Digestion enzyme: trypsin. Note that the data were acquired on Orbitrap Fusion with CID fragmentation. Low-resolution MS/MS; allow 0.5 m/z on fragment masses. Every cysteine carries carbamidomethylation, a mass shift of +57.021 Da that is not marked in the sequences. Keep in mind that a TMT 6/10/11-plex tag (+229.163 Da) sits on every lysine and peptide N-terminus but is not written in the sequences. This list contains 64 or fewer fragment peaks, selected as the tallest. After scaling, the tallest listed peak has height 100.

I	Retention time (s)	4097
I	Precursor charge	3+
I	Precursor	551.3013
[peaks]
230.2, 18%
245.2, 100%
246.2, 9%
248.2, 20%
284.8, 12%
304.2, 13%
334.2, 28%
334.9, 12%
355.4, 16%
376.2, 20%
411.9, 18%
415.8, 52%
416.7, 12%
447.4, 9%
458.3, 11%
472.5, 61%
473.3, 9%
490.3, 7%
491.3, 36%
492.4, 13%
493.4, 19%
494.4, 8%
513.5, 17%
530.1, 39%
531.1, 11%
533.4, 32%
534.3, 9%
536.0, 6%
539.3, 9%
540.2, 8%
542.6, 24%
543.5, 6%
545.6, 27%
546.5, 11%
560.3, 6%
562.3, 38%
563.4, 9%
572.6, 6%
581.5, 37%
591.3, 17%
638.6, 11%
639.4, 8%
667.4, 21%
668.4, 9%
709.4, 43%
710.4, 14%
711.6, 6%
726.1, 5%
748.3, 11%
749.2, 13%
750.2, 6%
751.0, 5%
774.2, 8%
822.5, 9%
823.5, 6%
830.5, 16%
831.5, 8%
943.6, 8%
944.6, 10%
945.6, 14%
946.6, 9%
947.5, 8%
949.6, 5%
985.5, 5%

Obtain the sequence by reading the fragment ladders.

Charge 3+ and m/z 551.3013 put the neutral mass of the precursor at 1650.882 Da.

The y ions, taken from the C-terminus, build up from water plus a proton (19.018):
y1 376.2: +357.2 = K(+229.16)
y2 491.3: +115.1 = D
y3 562.3: +71.0 = A
y4 709.4: +147.1 = possibly F, or M(+15.99)
y5 822.5: +113.1 = L/I
y6 985.5: +163.0 = Y
Interval from the last y ion to the full peptide (MH+): 666.4 = an unresolved gap

b series, N-terminal end first, starting from the mass of a proton (1.007):
b 667.4: +666.4 = an unresolved gap
b 830.5: +163.1 = Y
b 943.6: +113.1 = L/I

So far the sequence reads <666.4>YL<147.1>ADK, with masses in place of the unread parts. L stands for leucine or isoleucine, which have the same mass.

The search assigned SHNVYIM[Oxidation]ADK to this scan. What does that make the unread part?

666.4 = [TMT6plex]-SHNV (calculated 666.365)
147.1 = M[Oxidation] (calculated 147.035)
Whole peptide: calculated 1650.881 Da, measured 1650.882.

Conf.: very high, 99%
Annotated peaks:
m/z 472.5: b6 2+
m/z 415.8: b5 2+
m/z 709.4: y4
m/z 562.3: y3
m/z 581.5: b8 2+
m/z 491.3: y2
m/z 334.2: b4 2+
m/z 667.4: b4
m/z 376.2: y1
m/z 493.4: y6 2+
m/z 411.9: y5 2+
m/z 355.4: y4 2+
m/z 830.5: b5
m/z 710.4: y4 M+1
m/z 492.4: y2 M+1
m/z 284.8: b3 2+
m/z 563.4: y3 M+1
m/z 822.5: y5
m/z 943.6: b6
m/z 831.5: b5 M+1
m/z 823.5: y5 M+1
m/z 985.5: y6